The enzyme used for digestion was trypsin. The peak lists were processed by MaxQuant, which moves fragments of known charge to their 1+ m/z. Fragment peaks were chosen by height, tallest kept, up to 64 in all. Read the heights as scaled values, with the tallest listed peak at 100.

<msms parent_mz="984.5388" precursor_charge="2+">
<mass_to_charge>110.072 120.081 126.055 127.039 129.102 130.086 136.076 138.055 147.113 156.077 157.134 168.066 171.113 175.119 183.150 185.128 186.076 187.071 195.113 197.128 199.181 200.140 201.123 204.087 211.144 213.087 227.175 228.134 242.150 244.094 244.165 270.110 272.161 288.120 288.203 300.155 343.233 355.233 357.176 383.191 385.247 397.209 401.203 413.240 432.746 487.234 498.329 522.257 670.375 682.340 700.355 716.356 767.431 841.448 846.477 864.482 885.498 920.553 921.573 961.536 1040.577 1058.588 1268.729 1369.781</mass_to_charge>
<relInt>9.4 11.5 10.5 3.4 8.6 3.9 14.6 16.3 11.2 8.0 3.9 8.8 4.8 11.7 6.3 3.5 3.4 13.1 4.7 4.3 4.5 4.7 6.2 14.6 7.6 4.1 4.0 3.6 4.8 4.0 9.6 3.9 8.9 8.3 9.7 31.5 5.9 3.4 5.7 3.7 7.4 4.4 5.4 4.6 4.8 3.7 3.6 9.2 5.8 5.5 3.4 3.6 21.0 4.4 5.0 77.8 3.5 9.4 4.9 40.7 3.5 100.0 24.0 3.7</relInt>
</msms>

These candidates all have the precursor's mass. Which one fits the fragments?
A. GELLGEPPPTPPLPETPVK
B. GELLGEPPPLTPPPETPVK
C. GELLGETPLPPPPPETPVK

GELLGETPLPPPPPETPVK, listed as C. b and y ion matches: 7 for A, 9 for B and 13 for C.

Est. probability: 0.99
Matched peaks: 1058.588 (y10) | 864.482 (y8) | 961.536 (y9) | 300.155 (b3) | 1268.729 (y12) | 767.431 (y7) | 187.071 (b2) | 147.113 (y1) | 522.257 (internal PPPET) | 272.161 (a3) | 129.102 (y1-H2O) | 288.120 (internal GET) | 211.144 (internal PL) | 385.247 (a4) | 183.150 (internal PL-CO) | 343.233 (y3) | 670.375 (y6) | 682.340 (b7-H2O) | 401.203 (internal LGET) | 846.477 (y8-H2O) | 171.113 (internal LG) | 195.113 (internal PP) | 413.240 (b4) | 199.181 (internal LL-CO) | 197.128 (internal PV) | 227.175 (internal LL) | 130.086 (y1-NH3) | 270.110 (internal GET-H2O) | 1369.781 (y13) | 1040.577 (y10-H2O) | 700.355 (b7)